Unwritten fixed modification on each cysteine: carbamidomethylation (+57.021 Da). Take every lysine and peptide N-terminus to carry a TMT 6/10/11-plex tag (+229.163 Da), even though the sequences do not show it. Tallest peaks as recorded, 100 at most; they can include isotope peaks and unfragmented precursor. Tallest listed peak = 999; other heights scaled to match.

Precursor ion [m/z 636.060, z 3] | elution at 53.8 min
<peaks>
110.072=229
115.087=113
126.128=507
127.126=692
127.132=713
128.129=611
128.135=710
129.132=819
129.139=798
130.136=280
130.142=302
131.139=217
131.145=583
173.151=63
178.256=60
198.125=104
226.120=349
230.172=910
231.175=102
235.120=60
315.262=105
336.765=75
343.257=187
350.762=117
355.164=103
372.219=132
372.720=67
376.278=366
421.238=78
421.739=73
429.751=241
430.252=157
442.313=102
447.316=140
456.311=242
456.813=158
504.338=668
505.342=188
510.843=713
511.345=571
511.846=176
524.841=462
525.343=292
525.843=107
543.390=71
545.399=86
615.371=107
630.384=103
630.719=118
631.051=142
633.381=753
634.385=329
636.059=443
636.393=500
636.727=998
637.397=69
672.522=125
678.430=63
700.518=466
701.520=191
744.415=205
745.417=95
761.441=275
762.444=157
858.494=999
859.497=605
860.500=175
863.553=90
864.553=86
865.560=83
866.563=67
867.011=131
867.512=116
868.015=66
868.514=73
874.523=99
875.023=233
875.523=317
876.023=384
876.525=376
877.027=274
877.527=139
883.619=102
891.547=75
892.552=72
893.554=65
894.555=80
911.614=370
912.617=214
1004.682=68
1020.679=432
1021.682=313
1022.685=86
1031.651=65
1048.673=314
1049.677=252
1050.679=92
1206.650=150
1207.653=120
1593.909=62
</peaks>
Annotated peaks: 110.072 immonium H | 126.128 reporter | 127.126 reporter | 127.132 reporter | 128.129 reporter | 128.135 reporter | 129.132 reporter | 129.139 reporter | 130.136 reporter | 130.142 reporter | 131.139 reporter | 131.145 reporter | 198.125 int PQ-CO | 226.120 int PQ | 230.172 intact tag | 231.175 intact tag 13C | 235.120 int HP | 315.262 a1+ | 343.257 b1+ | 350.762 b2++ | 355.164 int PQE | 372.219 y5-H2O++ | 372.720 y5-H2O++ 13C | 376.278 y1+ | 421.238 y6-NH3++ | 421.739 y6-NH3++ 13C | 429.751 y6++ | 430.252 y6++ 13C | 447.316 y2+ | 456.311 b4++ | 456.813 b4++ 13C | 504.338 y3+ | 505.342 y3+ 13C | 524.841 b5++ | 525.343 b5++ 13C | 525.843 b5++ 13C2 | 615.371 y4-H2O+ | 630.384 prec-NH3+++ | 630.719 prec-NH3+++ 13C | 631.051 prec-NH3+++ 13C2 | 633.381 y4+ | 634.385 y4+ 13C | 636.059 prec+++ | 636.393 prec+++ 13C | 636.727 prec+++ 13C2 | 672.522 a2+ | 700.518 b2+ | 701.520 b2+ 13C | 744.415 y5-NH3+ | 745.417 y5-NH3+ 13C | 761.441 y5+ | 762.444 y5+ 13C | 858.494 y6+ | 859.497 y6+ 13C | 860.500 y6+ 13C2 | 883.619 a4+ | 911.614 b4+ | 912.617 b4+ 13C | 1020.679 a5+ | 1021.682 a5+ 13C | 1022.685 a5+ 13C2 | 1031.651 b5-NH3+ | 1048.673 b5+ | 1049.677 b5+ 13C | 1050.679 b5+ 13C2 | 1206.650 y9+ | 1207.653 y9+ 13C
Best match: LKPNHPQEGAK (prob. 0.99)
Modifications: only the fixed ones
Theoretical neutral mass: 1905.1405 Da
Intensity explained: 81%
Bond coverage: 9 of 10
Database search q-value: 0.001
Source protein: Metal dependent phosphohydrolase (Dhaf_3139, B8G0A1)
Species: Desulfitobacterium hafniense
Observed mass: 1905.158 Da

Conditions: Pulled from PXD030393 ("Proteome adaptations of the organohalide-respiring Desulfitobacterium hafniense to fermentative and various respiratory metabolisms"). The sample was obtained from Desulfitobacterium hafniense DCB-2. The proteins were cleaved with trypsin. The instrument in this experiment was Orbitrap Fusion Lumos; ions were fragmented by HCD.